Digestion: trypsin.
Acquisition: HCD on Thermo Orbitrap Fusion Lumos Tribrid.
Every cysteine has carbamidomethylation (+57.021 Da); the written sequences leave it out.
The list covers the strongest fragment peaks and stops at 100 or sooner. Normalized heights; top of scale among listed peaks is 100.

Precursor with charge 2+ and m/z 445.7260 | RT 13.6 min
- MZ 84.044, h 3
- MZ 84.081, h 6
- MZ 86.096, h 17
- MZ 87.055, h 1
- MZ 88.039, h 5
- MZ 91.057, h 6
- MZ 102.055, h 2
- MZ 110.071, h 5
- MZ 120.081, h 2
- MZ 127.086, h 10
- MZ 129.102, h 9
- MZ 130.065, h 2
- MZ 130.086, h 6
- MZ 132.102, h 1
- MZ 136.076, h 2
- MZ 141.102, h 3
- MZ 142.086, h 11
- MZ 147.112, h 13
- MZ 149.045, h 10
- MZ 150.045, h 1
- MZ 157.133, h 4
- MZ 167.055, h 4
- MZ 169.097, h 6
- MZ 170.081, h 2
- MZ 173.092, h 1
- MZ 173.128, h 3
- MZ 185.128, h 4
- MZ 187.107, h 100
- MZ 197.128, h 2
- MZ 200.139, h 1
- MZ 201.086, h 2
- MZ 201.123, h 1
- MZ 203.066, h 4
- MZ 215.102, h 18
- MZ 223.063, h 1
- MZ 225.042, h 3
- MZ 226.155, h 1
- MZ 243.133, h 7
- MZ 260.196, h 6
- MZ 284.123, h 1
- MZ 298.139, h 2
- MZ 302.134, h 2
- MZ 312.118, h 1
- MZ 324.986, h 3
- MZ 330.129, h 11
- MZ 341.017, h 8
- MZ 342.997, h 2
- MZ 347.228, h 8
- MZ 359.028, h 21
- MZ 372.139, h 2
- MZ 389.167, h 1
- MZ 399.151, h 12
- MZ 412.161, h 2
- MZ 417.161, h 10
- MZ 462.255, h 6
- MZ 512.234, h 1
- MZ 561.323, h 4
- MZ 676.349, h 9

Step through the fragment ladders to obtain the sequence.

The precursor ion (m/z 445.7260, charge 2+) has a neutral mass of 889.437 Da.

y series, read from the C-terminus, starting from water plus a proton (19.018):
y1 147.112: +128.094 = K
y2 260.196: +113.084 = L/I
y3 347.228: +87.032 = S
y4 462.255: +115.027 = D
y5 561.323: +99.068 = V
y6 676.349: +115.026 = D
What remains between the final y ion and the whole peptide (MH+)? 214.10 = a gap that may be D + V (this step gives no order)

b series (read from the N-terminus; start 1.007, a proton):
b2 215.102: +214.095 = a gap that may be D + V (this step gives no order)
b3 330.129: +115.027 = D

These singly charged ions give only part of the sequence: [214.095 Da]DVDSLK. Read L as L or I.

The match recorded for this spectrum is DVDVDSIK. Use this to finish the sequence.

214.095 = DV (calculated 214.095)
The peptide's calculated mass is 889.439 Da.

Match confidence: 99%
Annotated peaks: 84.081: immonium K-NH3, 86.096: immonium L/I, 88.039: a1, 129.102: y1-H2O, 130.086: y1-NH3, 147.112: y1, 173.128: SI-CO internal, 187.107: a2, 201.123: SI internal, 203.066: DS internal, 215.102: b2, 260.196: y2, 302.134: a3, 312.118: b3-H2O, 330.129: b3, 347.228: y3, 417.161: DVDS internal, 462.255: y4, 561.323: y5, 676.349: y6